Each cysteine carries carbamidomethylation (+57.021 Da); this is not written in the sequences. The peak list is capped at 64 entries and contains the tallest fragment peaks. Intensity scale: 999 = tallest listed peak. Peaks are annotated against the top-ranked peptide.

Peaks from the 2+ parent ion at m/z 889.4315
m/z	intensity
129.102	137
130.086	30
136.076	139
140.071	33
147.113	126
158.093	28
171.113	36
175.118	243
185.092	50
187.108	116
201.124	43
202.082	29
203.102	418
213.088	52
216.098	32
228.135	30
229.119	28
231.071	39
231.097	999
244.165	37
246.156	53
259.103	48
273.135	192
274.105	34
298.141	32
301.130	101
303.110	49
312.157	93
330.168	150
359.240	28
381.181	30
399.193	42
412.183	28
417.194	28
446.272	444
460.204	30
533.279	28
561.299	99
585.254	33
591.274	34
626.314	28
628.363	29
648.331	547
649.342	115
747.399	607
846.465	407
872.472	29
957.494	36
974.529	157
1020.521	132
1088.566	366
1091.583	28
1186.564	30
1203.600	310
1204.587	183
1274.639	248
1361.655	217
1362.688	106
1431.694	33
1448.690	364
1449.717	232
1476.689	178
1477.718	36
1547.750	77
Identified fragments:
175.118: y1
246.156: y2
359.240: y3
446.272: y4
561.299: y5
648.331: y6
747.399: y7
846.465: y8
974.529: y9
1088.566: y10
1203.600: y11
1274.639: y12
1361.655: y13
1448.690: y14
1547.750: y15
231.097: b2
330.168: b3
417.194: b4
158.093: y1-NH3
957.494: y9-NH3
1186.564: y11-NH3
1431.694: y14-NH3
213.088: b2-H2O
312.157: b3-H2O
399.193: b4-H2O
203.102: a2
187.108: int VS
201.124: int SI
228.135: int QV
229.119: int EV
274.105: int SAD
Candidates: {"TEVSSADNQVVSDSIAR": "very high, 99%"}
Mods: none | Theoretical neutral mass: 1776.8490 Da | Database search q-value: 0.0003 | Neutral mass: 1776.848 Da

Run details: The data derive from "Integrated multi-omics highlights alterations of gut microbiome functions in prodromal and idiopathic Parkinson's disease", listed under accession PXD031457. Experimental condition: organism: human gut metagenome; material: feces. Proteolysis was carried out with trypsin. Acquisition instrument: Q Exactive HF.